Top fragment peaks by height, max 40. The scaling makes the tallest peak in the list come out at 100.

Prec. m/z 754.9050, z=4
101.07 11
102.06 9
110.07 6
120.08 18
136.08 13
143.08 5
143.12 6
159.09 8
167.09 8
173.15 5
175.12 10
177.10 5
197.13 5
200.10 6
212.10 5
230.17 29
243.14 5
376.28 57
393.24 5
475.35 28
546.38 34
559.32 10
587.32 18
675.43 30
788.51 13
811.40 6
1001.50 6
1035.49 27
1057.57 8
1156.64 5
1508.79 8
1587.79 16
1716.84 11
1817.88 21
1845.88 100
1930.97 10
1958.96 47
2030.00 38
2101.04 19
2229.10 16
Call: (+229.16)-YH(+57.02)WFDIRPADEELAAQLEAVK(+229.16)
Assignment confidence: 0.90
Modifications: a TMT 6/10/11-plex tag on the N-terminus, carbamidomethylation on H2 and a TMT 6/10/11-plex tag on K21; Error: +1.6 ppm; Explained intensity: 89%; Cleavages seen: 14 of 20; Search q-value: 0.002; From protein: DNA-directed RNA polymerase subunit beta (rpoB, Q0K606); Species: Cupriavidus necator; Precursor neutral mass: 3015.591 Da; Residues the ladder does not order: W3-D5, I6-D10
Peak assignments:
101.07	Q immonium
102.06	E immonium
110.07	H immonium
120.08	F immonium
136.08	Y immonium
143.08	internal AA
159.09	W immonium
200.10	internal AQ
230.17	cleaved tag
243.14	internal EL
376.28	y1
393.24	b1
475.35	y2
546.38	y3
559.32	a2
587.32	b2
675.43	y4
788.51	y5
1035.49	b5
1587.79	b10
1716.84	b11
1817.88	a12
1845.88	b12
1930.97	a13
1958.96	b13
2030.00	b14
2101.04	b15
2229.10	b16

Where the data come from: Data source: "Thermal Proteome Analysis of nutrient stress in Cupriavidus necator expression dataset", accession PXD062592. Sampled organism(s): Cupriavidus necator H16. Sample details: strain: H16; material: cells. Digested with trypsin. The instrument in this experiment was Q Exactive. Note that fragments of known charge are reported as if singly charged.